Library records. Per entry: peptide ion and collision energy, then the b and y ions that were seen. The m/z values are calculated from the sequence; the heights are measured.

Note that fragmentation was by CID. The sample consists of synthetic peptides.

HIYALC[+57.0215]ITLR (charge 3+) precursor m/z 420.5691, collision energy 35
[175.1190, 5.7] "y1"
[195.1290, 0.7] "y3++"
[243.1290, 3.8] "b4++"
[251.1503, 8.8] "b2"
[251.6710, 8.8] "y4++"
[288.2030, 5.7] "y2"
[299.6710, 9.0] "b5++"
[331.6863, 29.5] "y5++"
[379.6863, 40.4] "b6++"
[388.2284, 8.8] "y6++"
[389.2507, 28.8] "y3"
[414.2136, 100.0] "b3"
[423.7469, 0.2] "y7++"
[436.2284, 17.1] "b7++"
[485.2507, 18.9] "b4"
[486.7522, 12.0] "b8++"
[502.3347, 39.0] "y4"
[505.2786, 1.7] "y8++"
[543.2943, 7.4] "b9++"
[598.3348, 16.1] "b5"
[662.3654, 12.9] "y5"
[758.3654, 8.1] "b6"
[775.4495, 0.2] "y6"
[871.4495, 0.4] "b7"

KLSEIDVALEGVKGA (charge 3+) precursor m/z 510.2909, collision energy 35
[147.0764, 3.4] "y2"
[216.1343, 0.6] "y5++"
[242.1863, 1.0] "b2"
[275.1714, 11.2] "y3"
[280.6556, 3.4] "y6++"
[286.1761, 0.7] "b5++"
[329.2183, 0.5] "b3"
[337.1976, 20.1] "y7++"
[343.6896, 1.0] "b6++"
[372.7162, 6.8] "y8++"
[374.2398, 13.5] "y4"
[393.2238, 6.9] "b7++"
[422.2504, 2.0] "y9++"
[428.7424, 25.9] "b8++"
[431.2613, 100.0] "y5"
[458.2609, 2.1] "b4"
[479.7638, 2.1] "y10++"
[485.2844, 26.4] "b9++"
[536.3058, 13.5] "y11++"
[549.8057, 77.0] "b10++"
[560.3038, 57.7] "y6"
[571.3450, 5.5] "b5"
[578.3164, 20.3] "b11++"
[627.8506, 24.1] "b12++"
[644.3432, 0.9] "y13++"
[673.3879, 17.2] "y7"
[686.3719, 4.5] "b6"
[691.8981, 93.4] "b13++"
[700.8852, 1.5] "y14++"
[720.4089, 35.7] "b14++"
[744.4250, 5.2] "y8"
[785.4404, 13.2] "b7"
[843.4935, 0.6] "y9"
[856.4775, 33.7] "b8"
[969.5615, 7.1] "b9"
[1098.6041, 0.5] "b10"
[1155.6256, 1.2] "b11"
[1254.6940, 8.3] "b12"

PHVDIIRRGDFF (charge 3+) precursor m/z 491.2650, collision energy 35
[166.0863, 5.6] "y1"
[225.1108, 0.1] "b4++"
[235.1190, 27.9] "b2"
[313.1547, 4.2] "y2"
[321.1557, 0.2] "y5++"
[334.1874, 2.1] "b3"
[338.1949, 0.1] "b6++"
[399.2063, 0.4] "y6++"
[416.2454, 0.5] "b7++"
[449.2143, 14.3] "b4"
[485.2031, 0.7] "y4"
[512.2903, 71.7] "y8++"
[522.8067, 0.4] "b9++"
[562.2984, 1.0] "b5"
[569.8038, 13.4] "y9++"
[580.3202, 11.6] "b10++"
[619.3380, 100.0] "y10++"
[641.3042, 0.6] "y5"
[653.8544, 4.9] "b11++"
[675.3824, 0.2] "b6"
[687.8675, 51.1] "y11++"
[797.4053, 0.1] "y6"
[831.4835, 0.1] "b7"
[910.4894, 0.1] "y7"
[1023.5734, 0.3] "y8"
[1044.6061, 0.1] "b9"
[1138.6003, 0.1] "y9"
[1237.6688, 0.1] "y10"

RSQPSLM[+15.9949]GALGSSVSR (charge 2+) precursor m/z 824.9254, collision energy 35
[244.1404, 3.2] "b2"
[262.1510, 1.0] "y2"
[361.2194, 4.2] "y3"
[372.1990, 8.1] "b3"
[417.2274, 2.0] "y9++"
[448.2514, 3.4] "y4"
[469.2518, 2.6] "b4"
[529.2766, 5.8] "b10++"
[535.2834, 3.5] "y5"
[547.2872, 3.1] "y11++"
[556.2838, 7.6] "b5"
[557.7873, 4.9] "b11++"
[590.8032, 1.3] "y12++"
[592.3049, 7.1] "y6"
[601.3033, 3.5] "b12++"
[639.3295, 9.8] "y13++"
[669.3679, 8.6] "b6"
[694.3536, 4.5] "b14++"
[705.3890, 7.0] "y7"
[746.8749, 11.8] "y15++"
[776.4261, 9.6] "y8"
[816.4033, 100.0] "b7"
[833.4476, 6.1] "y9"
[873.4247, 1.8] "b8"
[944.4619, 6.2] "b9"
[980.4830, 2.3] "y10"
[1057.5459, 8.8] "b10"
[1093.5670, 7.1] "y11"
[1114.5674, 5.8] "b11"
[1180.5990, 0.3] "y12"
[1201.5994, 7.0] "b12"
[1277.6519, 15.4] "y13"
[1288.6315, 6.5] "b13"
[1387.6998, 4.5] "b14"
[1405.7104, 7.3] "y14"
[1474.7318, 11.6] "b15"
[1492.7424, 6.9] "y15"

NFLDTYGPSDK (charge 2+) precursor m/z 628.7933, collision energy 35
[252.1266, 0.1] "y5++"
[262.1186, 23.4] "b2"
[262.1397, 23.4] "y2"
[349.1718, 0.4] "y3"
[375.2027, 32.7] "b3"
[384.1821, 0.2] "y7++"
[441.6956, 0.1] "y8++"
[446.2245, 16.6] "y4"
[490.2296, 8.1] "b4"
[498.2376, 1.4] "y9++"
[503.2460, 31.9] "y5"
[571.7719, 6.2] "y10++"
[591.2773, 8.2] "b5"
[666.3093, 16.1] "y6"
[754.3406, 13.0] "b6"
[767.3570, 19.4] "y7"
[811.3621, 7.3] "b7"
[882.3840, 78.8] "y8"
[908.4149, 0.2] "b8"
[995.4469, 100.0] "b9"
[995.4680, 100.0] "y9"
[1110.4739, 2.2] "b10"
[1142.5364, 0.5] "y10"

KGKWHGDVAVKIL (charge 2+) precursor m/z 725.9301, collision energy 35
[245.1860, 0.8] "y2"
[314.2187, 1.2] "b3"
[321.7311, 0.1] "y6++"
[373.2809, 3.9] "y3"
[379.2445, 0.3] "y7++"
[405.2063, 0.4] "b7++"
[472.3493, 1.2] "y4"
[476.2847, 0.7] "y9++"
[490.2591, 1.6] "b9++"
[500.2980, 1.4] "b4"
[539.7933, 17.9] "b10++"
[543.3865, 3.1] "y5"
[569.3244, 0.8] "y10++"
[603.8408, 26.4] "b11++"
[633.3719, 1.9] "y11++"
[637.3569, 3.9] "b5"
[642.4549, 6.2] "y6"
[660.3828, 100.0] "b12++"
[661.8826, 17.8] "y12++"
[694.3784, 6.3] "b6"
[757.4818, 0.4] "y7"
[809.4053, 7.0] "b7"
[814.5033, 1.5] "y8"
[908.4737, 4.0] "b8"
[951.5622, 2.4] "y9"
[979.5108, 4.4] "b9"
[1078.5792, 19.5] "b10"
[1137.6415, 1.2] "y10"
[1206.6742, 1.9] "b11"
[1265.7365, 0.1] "y11"
[1322.7579, 2.0] "y12"

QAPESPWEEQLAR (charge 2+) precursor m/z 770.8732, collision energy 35
[246.1561, 1.2] "y2"
[297.1557, 0.8] "b3"
[359.2401, 2.7] "y3"
[373.1956, 0.1] "y6++"
[426.1983, 0.8] "b4"
[466.2352, 0.4] "y7++"
[487.2987, 3.3] "y4"
[513.2303, 1.6] "b5"
[514.7616, 3.6] "y8++"
[558.2776, 8.4] "y9++"
[610.2831, 0.3] "b6"
[616.3413, 6.9] "y5"
[671.3253, 100.0] "y11++"
[745.3839, 4.9] "y6"
[796.3624, 0.8] "b7"
[925.4050, 0.6] "b8"
[931.4632, 2.2] "y7"
[1028.5160, 26.0] "y8"
[1054.4476, 0.5] "b9"
[1115.5480, 10.8] "y9"
[1182.5062, 0.9] "b10"
[1244.5906, 0.6] "y10"
[1295.5902, 0.5] "b11"
[1341.6433, 9.6] "y11"
[1366.6273, 0.6] "b12"
[1412.6804, 0.1] "y12"

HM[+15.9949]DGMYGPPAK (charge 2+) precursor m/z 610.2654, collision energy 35
[218.1499, 1.1] "y2"
[285.1016, 17.8] "b2"
[315.2027, 6.8] "y3"
[376.1306, 0.8] "b6++"
[382.1940, 5.0] "y7++"
[400.1285, 14.1] "b3"
[404.6413, 0.7] "b7++"
[410.7047, 0.7] "y8++"
[412.2554, 31.9] "y4"
[453.1677, 5.2] "b8++"
[457.1500, 1.5] "b4"
[469.2769, 33.3] "y5"
[501.6940, 2.2] "b9++"
[541.7359, 17.8] "y10++"
[588.1905, 62.1] "b5"
[632.3402, 19.4] "y6"
[751.2538, 21.0] "b6"
[763.3807, 5.3] "y7"
[808.2753, 31.2] "b7"
[820.4022, 41.6] "y8"
[905.3281, 10.0] "b8"
[935.4291, 100.0] "y9"
[1002.3808, 0.6] "b9"
[1073.4180, 13.0] "b10"
[1082.4645, 57.1] "y10"

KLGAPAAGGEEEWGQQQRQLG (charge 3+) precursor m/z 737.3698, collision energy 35
[234.1525, 0.2] "b5++"
[242.1863, 0.7] "b2"
[299.2078, 1.6] "b3"
[305.1896, 0.1] "b7++"
[317.1819, 1.4] "y3"
[362.2110, 0.2] "b9++"
[365.2037, 1.1] "y6++"
[370.2449, 6.8] "b4"
[426.7323, 0.6] "b10++"
[429.2330, 1.4] "y7++"
[457.7438, 3.0] "y8++"
[467.2976, 0.1] "b5"
[473.2831, 11.6] "y4"
[491.2536, 1.6] "b11++"
[538.3348, 1.7] "b6"
[550.7834, 5.7] "y9++"
[555.7749, 3.3] "b12++"
[601.3416, 7.9] "y5"
[609.3719, 1.9] "b7"
[615.3047, 2.4] "y10++"
[648.8146, 6.3] "b13++"
[666.3933, 1.1] "b8"
[677.3253, 2.4] "b14++"
[679.8260, 2.8] "y11++"
[723.4148, 2.0] "b9"
[729.4002, 6.0] "y6"
[741.3546, 2.1] "b15++"
[744.3473, 0.3] "y12++"
[772.8580, 0.2] "y13++"
[801.3688, 3.7] "y14++"
[805.3839, 16.0] "b16++"
[836.8873, 1.3] "y15++"
[852.4574, 2.5] "b10"
[857.4588, 2.9] "y7"
[869.4132, 24.0] "b17++"
[872.4059, 0.1] "y16++"
[914.4802, 6.4] "y8"
[920.9323, 4.1] "y17++"
[947.4637, 26.4] "b18++"
[956.4508, 0.5] "y18++"
[981.5000, 2.0] "b11"
[1011.4930, 100.0] "b19++"
[1041.5035, 1.5] "y20++"
[1068.0350, 0.2] "b20++"
[1100.5596, 1.6] "y9"
[1110.5426, 3.8] "b12"
[1229.6022, 0.3] "y10"
[1296.6219, 2.3] "b13"
[1353.6433, 1.0] "b14"
[1481.7019, 1.2] "b15"

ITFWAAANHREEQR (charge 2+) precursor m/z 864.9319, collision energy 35
[303.1775, 82.3] "y2"
[362.2074, 5.5] "b3"
[432.2201, 33.3] "y3"
[484.7365, 6.6] "y7++"
[506.7536, 14.9] "b9++"
[520.2550, 8.9] "y8++"
[548.2867, 21.5] "b4"
[555.7736, 8.9] "y9++"
[561.2627, 31.2] "y4"
[591.2921, 42.5] "y10++"
[619.3239, 35.0] "b5"
[649.3254, 14.7] "b11++"
[684.3318, 13.7] "y11++"
[690.3610, 7.9] "b6"
[713.8467, 21.2] "b12++"
[717.3638, 31.6] "y5"
[757.8660, 32.6] "y12++"
[761.3981, 26.3] "b7"
[777.8760, 36.4] "b13++"
[808.3898, 47.3] "y13++"
[854.4227, 21.1] "y6"
[875.4410, 7.7] "b8"
[968.4656, 17.9] "y7"
[1012.4999, 10.9] "b9"
[1039.5028, 13.4] "y8"
[1110.5399, 4.6] "y9"
[1168.6011, 13.7] "b10"
[1181.5770, 4.9] "y10"
[1297.6437, 38.5] "b11"
[1367.6564, 8.4] "y11"
[1426.6863, 100.0] "b12"
[1554.7448, 33.0] "b13"

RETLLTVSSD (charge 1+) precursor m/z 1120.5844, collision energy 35
[387.1987, 3.2] "b3"
[407.1772, 0.9] "y4"
[500.2827, 6.3] "b4"
[508.2249, 1.1] "y5"
[613.3668, 10.3] "b5"
[621.3090, 2.6] "y6"
[714.4145, 11.3] "b6"
[734.3931, 1.1] "y7"
[813.4828, 20.0] "b7"
[835.4407, 0.9] "y8"
[900.5149, 15.1] "b8"
[964.4833, 1.2] "y9"
[987.5469, 100.0] "b9"

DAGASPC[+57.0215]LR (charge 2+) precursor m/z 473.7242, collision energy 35
[175.1190, 2.3] "y1"
[187.0713, 15.0] "b2"
[244.0928, 23.5] "b3"
[273.1469, 2.0] "y4++"
[288.2030, 1.6] "y2"
[315.1299, 45.7] "b4"
[316.6629, 2.8] "y5++"
[352.1814, 0.6] "y6++"
[380.6922, 10.0] "y7++"
[402.1619, 37.4] "b5"
[416.2107, 11.5] "y8++"
[448.2337, 1.5] "y3"
[499.2147, 0.7] "b6"
[545.2864, 74.5] "y4"
[632.3185, 100.0] "y5"
[659.2454, 0.7] "b7"
[703.3556, 10.6] "y6"
[760.3770, 39.0] "y7"
[772.3294, 2.7] "b8"
[831.4141, 0.2] "y8"

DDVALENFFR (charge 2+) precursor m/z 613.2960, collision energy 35
[175.1190, 2.4] "y1"
[231.0612, 5.1] "b2"
[322.1874, 27.1] "y2"
[330.1296, 37.0] "b3"
[401.1667, 35.4] "b4"
[413.2163, 1.4] "y6++"
[448.7349, 1.5] "y7++"
[469.2558, 16.7] "y3"
[498.2691, 30.2] "y8++"
[514.2507, 49.4] "b5"
[555.7825, 1.2] "y9++"
[583.2987, 41.4] "y4"
[643.2933, 24.2] "b6"
[712.3413, 100.0] "y5"
[757.3363, 6.9] "b7"
[825.4254, 75.4] "y6"
[896.4625, 85.6] "y7"
[904.4047, 19.6] "b8"
[995.5309, 4.8] "y8"
[1051.4731, 14.6] "b9"
[1110.5579, 0.1] "y9"

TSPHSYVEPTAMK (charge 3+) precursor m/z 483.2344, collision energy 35
[147.1128, 0.6] "y1"
[175.0988, 0.1] "y3++"
[189.0870, 8.4] "b2"
[255.6190, 0.1] "b5++"
[274.1490, 10.5] "y5++"
[278.1533, 0.8] "y2"
[286.1397, 0.1] "b3"
[337.1506, 0.9] "b6++"
[338.6703, 0.6] "y6++"
[349.1904, 1.5] "y3"
[386.6848, 5.9] "b7++"
[388.2046, 1.7] "y7++"
[423.1987, 0.9] "b4"
[450.2381, 3.0] "y4"
[451.2061, 19.4] "b8++"
[469.7362, 0.8] "y8++"
[499.7325, 0.1] "b9++"
[513.2523, 1.4] "y9++"
[547.2908, 25.2] "y5"
[550.2563, 0.5] "b10++"
[581.7817, 1.7] "y10++"
[585.7749, 0.5] "b11++"
[630.3081, 100.0] "y11++"
[651.2952, 1.0] "b12++"
[673.2940, 3.6] "b6"
[673.8241, 3.6] "y12++"
[676.3334, 8.3] "y6"
[772.3624, 3.0] "b7"
[775.4019, 2.6] "y7"
[901.4050, 3.7] "b8"
[938.4652, 0.2] "y8"
[1025.4972, 0.9] "y9"
[1162.5562, 0.1] "y10"